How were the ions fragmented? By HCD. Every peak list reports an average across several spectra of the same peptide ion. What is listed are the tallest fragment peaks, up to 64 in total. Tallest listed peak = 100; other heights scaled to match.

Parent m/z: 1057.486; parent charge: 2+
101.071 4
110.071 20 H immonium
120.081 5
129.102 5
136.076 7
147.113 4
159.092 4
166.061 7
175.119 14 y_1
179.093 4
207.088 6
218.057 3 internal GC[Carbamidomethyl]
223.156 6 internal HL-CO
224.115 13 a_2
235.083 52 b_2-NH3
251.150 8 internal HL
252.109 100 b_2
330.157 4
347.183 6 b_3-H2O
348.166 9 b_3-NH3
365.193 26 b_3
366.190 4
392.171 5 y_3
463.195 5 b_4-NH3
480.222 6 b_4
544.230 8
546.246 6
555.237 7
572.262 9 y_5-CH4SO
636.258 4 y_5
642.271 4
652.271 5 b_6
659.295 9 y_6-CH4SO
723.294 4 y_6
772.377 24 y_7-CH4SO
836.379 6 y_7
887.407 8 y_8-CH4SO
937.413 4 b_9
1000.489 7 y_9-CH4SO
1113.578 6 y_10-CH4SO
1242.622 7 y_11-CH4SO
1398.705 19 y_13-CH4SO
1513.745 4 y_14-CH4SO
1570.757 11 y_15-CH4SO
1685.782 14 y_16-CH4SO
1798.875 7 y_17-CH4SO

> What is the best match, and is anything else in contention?
- NHLN[Deamidated]GN[Deamidated]GVEIIDISPM[Oxidation]GC[Carbamidomethyl]R, probability 99%

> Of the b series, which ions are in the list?
b2, b3, b4, b6 and b9.

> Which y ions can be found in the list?
y1, y3, y5, y6 and y7.